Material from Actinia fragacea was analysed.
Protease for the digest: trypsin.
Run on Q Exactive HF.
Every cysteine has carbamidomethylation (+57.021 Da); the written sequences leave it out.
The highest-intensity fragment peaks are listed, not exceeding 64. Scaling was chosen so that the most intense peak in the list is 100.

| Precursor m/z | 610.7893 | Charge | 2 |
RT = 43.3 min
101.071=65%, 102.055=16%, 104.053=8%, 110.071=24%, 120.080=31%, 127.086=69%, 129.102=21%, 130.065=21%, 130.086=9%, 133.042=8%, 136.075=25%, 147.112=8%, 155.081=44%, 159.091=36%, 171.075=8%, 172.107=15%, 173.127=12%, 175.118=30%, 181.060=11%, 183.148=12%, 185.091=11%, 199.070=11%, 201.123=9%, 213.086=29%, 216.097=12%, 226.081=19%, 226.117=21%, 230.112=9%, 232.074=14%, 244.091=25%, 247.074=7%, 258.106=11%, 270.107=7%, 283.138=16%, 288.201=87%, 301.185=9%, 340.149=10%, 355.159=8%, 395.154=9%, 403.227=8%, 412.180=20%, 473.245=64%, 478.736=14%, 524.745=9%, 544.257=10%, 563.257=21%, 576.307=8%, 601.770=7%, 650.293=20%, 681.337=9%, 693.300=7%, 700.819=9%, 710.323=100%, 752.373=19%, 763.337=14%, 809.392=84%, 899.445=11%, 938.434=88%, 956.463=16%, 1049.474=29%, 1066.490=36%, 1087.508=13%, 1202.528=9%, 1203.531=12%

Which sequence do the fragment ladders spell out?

The neutral mass is 1219.564 Da for the 2+ precursor at m/z 610.7893.

y ladder as read from the C-terminus, with water plus a proton (19.018) as the base:
y1 175.118: +156.100 = R
y2 288.201: +113.083 = L/I
y3 403.227: +115.026 = D
y4 563.257: +160.030 = C(+57.02)
y5 710.323: +147.066 = F
y6 809.392: +99.069 = V
y7 938.434: +129.042 = E
y8 1066.490: +128.056 = Q
Mass difference, last y ion to MH+: 154.08 = a gap, perhaps G + P

From the N-terminus, the b series, with one proton (1.007) as its origin:
b2 155.081: +154.074 = a gap, perhaps G + P
b3 283.138: +128.057 = Q
b4 412.180: +129.042 = E

Combined: [154.074]QEVFCDLR. These steps give only the mass of each gap. Any L could be I.

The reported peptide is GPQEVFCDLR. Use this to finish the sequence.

- GP: calculated 154.074, observed 154.074
Whole peptide: calculated 1219.566 Da, measured 1219.564.

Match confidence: 0.99
Ions assigned:
175.118: y1
288.201: y2
403.227: y3
563.257: y4
710.323: y5
809.392: y6
938.434: y7
1066.490: y8
155.081: b2
283.138: b3
412.180: b4
693.300: y5-NH3
1049.474: y8-NH3
524.745: y8-H2O++
395.154: b4-NH3
127.086: a2
226.117: internal PQ
230.112: internal QE-CO
258.106: internal QE
355.159: internal PQE
101.071: immonium Q
102.055: immonium E
120.080: immonium F
133.042: immonium C(cam)